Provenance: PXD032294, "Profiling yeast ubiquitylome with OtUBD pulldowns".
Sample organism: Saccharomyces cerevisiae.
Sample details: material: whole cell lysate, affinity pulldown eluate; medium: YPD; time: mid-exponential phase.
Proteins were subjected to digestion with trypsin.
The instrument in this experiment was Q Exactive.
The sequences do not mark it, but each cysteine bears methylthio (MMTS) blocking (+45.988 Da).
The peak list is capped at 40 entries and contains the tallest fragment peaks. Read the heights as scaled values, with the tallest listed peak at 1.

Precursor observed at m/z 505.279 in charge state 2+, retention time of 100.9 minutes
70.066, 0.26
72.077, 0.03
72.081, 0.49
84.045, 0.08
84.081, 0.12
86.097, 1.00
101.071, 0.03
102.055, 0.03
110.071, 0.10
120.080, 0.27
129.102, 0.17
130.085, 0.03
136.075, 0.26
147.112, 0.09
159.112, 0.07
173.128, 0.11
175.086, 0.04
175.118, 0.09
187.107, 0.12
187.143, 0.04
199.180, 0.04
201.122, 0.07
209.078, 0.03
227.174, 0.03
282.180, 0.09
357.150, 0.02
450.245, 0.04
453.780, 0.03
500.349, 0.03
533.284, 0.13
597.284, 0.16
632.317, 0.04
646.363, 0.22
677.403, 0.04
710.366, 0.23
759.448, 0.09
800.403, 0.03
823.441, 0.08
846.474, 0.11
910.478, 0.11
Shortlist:
1. VSILM[+15.9949]FQR (0.99)
Molecular formula: C45H76N12O12S
Calculated mass: 1008.5426 Da
Matched intensity: 72%
Cleavages seen: 6 of 7
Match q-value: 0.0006
Source protein: Dimethyladenosine transferase (DIM1, P41819)
Location: 150-157
Organism: Saccharomyces cerevisiae
Observed mass: 1008.543 Da
Identified fragments:
| m/z | ion |
|---|---|
| 72.081 | immonium V |
| 84.045 | immonium Q-NH3 |
| 86.097 | immonium L/I |
| 101.071 | immonium Q |
| 120.080 | immonium F |
| 159.112 | a2 |
| 173.128 | int SI-CO |
| 175.118 | y1 |
| 187.107 | b2 |
| 199.180 | int IL-CO |
| 201.122 | int SI |
| 227.174 | int IL |
| 282.180 | b3-H2O |
| 450.245 | y3 |
| 533.284 | y4-CH4SO |
| 597.284 | y4 |
| 646.363 | y5-CH4SO |
| 710.366 | y5 |
| 759.448 | y6-CH4SO |
| 823.441 | y6 |
| 846.474 | y7-CH4SO |
| 910.478 | y7 |